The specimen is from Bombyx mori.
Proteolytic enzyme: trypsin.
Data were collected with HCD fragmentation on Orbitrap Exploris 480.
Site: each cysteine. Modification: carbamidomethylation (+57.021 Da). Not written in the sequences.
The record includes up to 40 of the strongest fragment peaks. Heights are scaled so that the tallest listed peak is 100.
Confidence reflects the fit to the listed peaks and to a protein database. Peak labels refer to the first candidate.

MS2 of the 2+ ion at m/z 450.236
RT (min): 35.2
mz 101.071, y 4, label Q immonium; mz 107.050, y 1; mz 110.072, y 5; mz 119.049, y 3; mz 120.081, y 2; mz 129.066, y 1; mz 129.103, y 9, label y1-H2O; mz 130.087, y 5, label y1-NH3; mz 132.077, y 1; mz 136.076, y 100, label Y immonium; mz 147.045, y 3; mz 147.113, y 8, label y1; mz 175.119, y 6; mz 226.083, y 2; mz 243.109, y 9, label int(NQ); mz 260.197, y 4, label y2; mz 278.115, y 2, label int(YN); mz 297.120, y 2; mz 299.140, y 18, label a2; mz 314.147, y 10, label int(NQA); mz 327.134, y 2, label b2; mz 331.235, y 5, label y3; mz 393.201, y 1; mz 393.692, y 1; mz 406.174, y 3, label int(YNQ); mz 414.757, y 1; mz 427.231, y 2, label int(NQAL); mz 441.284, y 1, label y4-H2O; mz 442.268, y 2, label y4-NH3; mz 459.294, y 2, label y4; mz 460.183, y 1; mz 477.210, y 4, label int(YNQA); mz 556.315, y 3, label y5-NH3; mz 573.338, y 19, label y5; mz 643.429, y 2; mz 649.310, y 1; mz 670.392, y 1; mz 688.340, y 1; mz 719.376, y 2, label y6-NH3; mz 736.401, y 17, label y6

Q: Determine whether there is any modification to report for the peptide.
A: The answer is no.

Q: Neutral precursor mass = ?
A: Subtract 1.00728 from the m/z and multiply the result by 2: 898.457 Da.

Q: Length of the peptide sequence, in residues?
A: Peptide length = 7 residues.

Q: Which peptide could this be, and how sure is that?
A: YYNQALK
Confidence: 99%

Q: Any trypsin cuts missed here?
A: The peptide contains none.

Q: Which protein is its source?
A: Uncharacterized protein (A0A8R2DMM1), residues 297 to 303 (not unique: other genes encoding it, 5).

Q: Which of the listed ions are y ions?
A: y1, y2, y3, y4, y5 and y6.

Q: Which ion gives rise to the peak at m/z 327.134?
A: The ion b2 accounts for m/z 327.134: the first 2 residues (YY), charge 1+.